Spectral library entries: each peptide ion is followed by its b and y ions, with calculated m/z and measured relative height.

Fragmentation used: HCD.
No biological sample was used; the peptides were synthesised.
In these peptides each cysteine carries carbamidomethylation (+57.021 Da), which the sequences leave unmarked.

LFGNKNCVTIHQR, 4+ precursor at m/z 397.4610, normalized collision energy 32
(175.119, 35) y1
(220.622, 28) y3^2
(261.160, 5) b2
(277.164, 6) y4^2
(303.178, 53) y2
(327.688, 6) y5^2
(377.222, 4) y6^2
(385.873, 4) y9^3
(423.888, 4) y10^3
(440.236, 91) y3
(442.895, 8) y11^3
(457.237, 8) y7^2
(491.918, 3) y12^3
(514.259, 9) y8^2
(553.320, 50) y4
(578.306, 13) y9^2
(635.328, 3) y10^2
(654.368, 100) y5
(663.838, 9) y11^2
(753.437, 15) y6
(913.467, 15) y7
(1027.510, 11) y8

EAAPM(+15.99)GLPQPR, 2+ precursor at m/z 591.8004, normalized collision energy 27
(175.119, 1) y1
(201.087, 4) b2
(272.124, 2) b3
(272.172, 3) y2
(369.177, 1) b4
(400.230, 1) y3
(407.716, 1) y7^2
(456.242, 100) y8^2
(491.761, 13) y9^2
(497.283, 18) y4
(516.212, 1) b5
(573.234, 1) b6
(610.367, 1) y5
(667.389, 7) y6
(686.318, 2) b7
(814.424, 2) y7
(911.477, 10) y8
(982.514, 1) y9

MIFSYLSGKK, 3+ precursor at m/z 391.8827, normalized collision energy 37
(147.113, 40) y1
(245.132, 46) b2
(275.208, 37) y2
(332.229, 35) y3
(392.200, 7) b3
(419.261, 100) y4
(465.258, 4) y8^2
(479.232, 3) b4
(532.345, 40) y5
(695.409, 29) y6
(782.441, 42) y7
(929.509, 7) y8

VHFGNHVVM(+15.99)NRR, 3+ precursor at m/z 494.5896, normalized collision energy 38
(175.119, 46) y1
(223.135, 1) y3^2
(237.135, 100) b2
(331.220, 2) y2
(346.187, 1) y5^2
(346.667, 8) b6^2
(384.203, 13) b3
(395.721, 2) y6^2
(396.201, 3) b7^2
(441.224, 1) b4
(445.263, 4) y3
(464.251, 6) y7^2
(549.783, 39) y9^2
(555.267, 20) b5
(623.317, 49) y10^2
(654.325, 5) b11^2
(691.367, 3) y5
(691.847, 2) y11^2
(692.326, 8) b6
(791.395, 2) b7

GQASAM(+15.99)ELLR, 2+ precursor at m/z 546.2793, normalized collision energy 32
(175.119, 22) y1
(186.087, 100) b2
(257.124, 22) b3
(288.203, 16) y2
(339.186, 8) y5^2
(344.156, 4) b4
(374.705, 7) y6^2
(401.287, 14) y3
(418.221, 9) y7^2
(453.739, 11) y8^2
(530.330, 27) y4
(677.365, 35) y5
(748.402, 43) y6
(835.434, 78) y7
(906.471, 100) y8

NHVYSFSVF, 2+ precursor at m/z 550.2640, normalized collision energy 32
(166.086, 100) y1
(252.109, 17) b2
(265.155, 8) y2
(351.178, 23) b3
(352.187, 3) y3
(514.241, 10) b4
(601.273, 9) b5
(748.341, 4) b6
(835.373, 9) b7
(934.442, 10) b8

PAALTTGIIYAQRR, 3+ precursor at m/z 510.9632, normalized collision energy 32
(169.097, 28) b2
(175.119, 9) y1
(240.134, 22) b3
(347.193, 2) y5^2
(353.218, 3) b4
(403.735, 1) y6^2
(460.277, 1) y7^2
(488.788, 3) y8^2
(530.316, 1) y4
(539.312, 12) y9^2
(589.836, 41) y10^2
(612.335, 1) b7
(646.378, 31) y11^2
(681.896, 100) y12^2
(693.379, 31) y5
(717.415, 87) y13^2

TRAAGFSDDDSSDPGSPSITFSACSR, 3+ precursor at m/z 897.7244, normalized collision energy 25
(175.119, 8) y1
(258.156, 3) b2
(262.151, 3) y2
(400.230, 9) b4
(422.182, 8) y3
(493.219, 9) y4
(518.720, 5) b10^2
(562.236, 4) b11^2
(563.271, 74) y10^2
(580.251, 30) y5
(604.320, 14) b6
(606.788, 9) y11^2
(663.266, 17) b13^2
(683.825, 94) y13^2
(727.319, 30) y6
(740.303, 13) b15^2
(741.338, 11) y14^2
(783.819, 26) b16^2
(806.379, 7) b8
(828.367, 59) y7
(828.370, 59) y16^2
(921.406, 7) b9
(941.451, 11) y8
(1028.483, 12) y9
(1123.465, 5) b11
(1125.536, 100) y10
(1210.497, 7) b12
(1212.568, 10) y11
(1269.589, 8) y12
(1325.524, 84) b13
(1366.642, 21) y13
(1566.630, 24) b16

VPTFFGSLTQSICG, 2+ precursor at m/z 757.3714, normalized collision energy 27
(236.070, 100) y2
(349.154, 9) y3
(849.451, 15) b8
(1165.589, 14) b11
(1278.673, 11) b12

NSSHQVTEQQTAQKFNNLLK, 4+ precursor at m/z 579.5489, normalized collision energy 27
(147.113, 20) y1
(202.082, 14) b2
(260.197, 11) y2
(277.620, 6) b5^2
(327.154, 7) b6^2
(373.281, 3) y3
(377.678, 12) b7^2
(392.896, 3) y10^3
(426.173, 3) b4
(438.769, 6) y7^2
(442.199, 10) b8^2
(478.268, 6) y12^3
(487.324, 2) y4
(502.798, 7) y8^2
(506.228, 7) b9^2
(523.253, 4) b14^3
(538.317, 31) y9^2
(554.232, 21) b5
(554.965, 6) y14^3
(587.988, 2) y15^3
(588.840, 100) y10^2
(601.367, 7) y5
(620.781, 3) b11^2
(652.870, 71) y11^2
(676.360, 13) y17^3
(705.371, 52) y18^3
(716.899, 56) y12^2
(734.382, 54) y19^3
(748.435, 14) y6
(754.348, 11) b7
(781.420, 56) y13^2
(784.377, 2) b14^2
(831.944, 55) y14^2
(876.530, 10) y7
(881.478, 12) y15^2
(883.390, 11) b8
(914.932, 3) b16^2
(945.508, 8) y16^2
(1004.589, 6) y8
(1011.449, 5) b9
(1075.626, 4) y9
(1176.674, 2) y10

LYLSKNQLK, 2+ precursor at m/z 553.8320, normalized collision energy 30
(147.113, 11) y1
(260.197, 4) y2
(277.155, 63) b2
(315.700, 1) y5^2
(359.216, 6) y6^2
(388.255, 2) y3
(390.239, 6) b3
(415.758, 44) y7^2
(424.237, 1) b7^2
(477.271, 2) b4
(497.290, 47) y8^2
(502.298, 17) y4
(630.393, 13) y5
(717.425, 74) y6
(719.409, 1) b6
(830.509, 100) y7
(847.467, 7) b7
(960.551, 4) b8
(993.573, 16) y8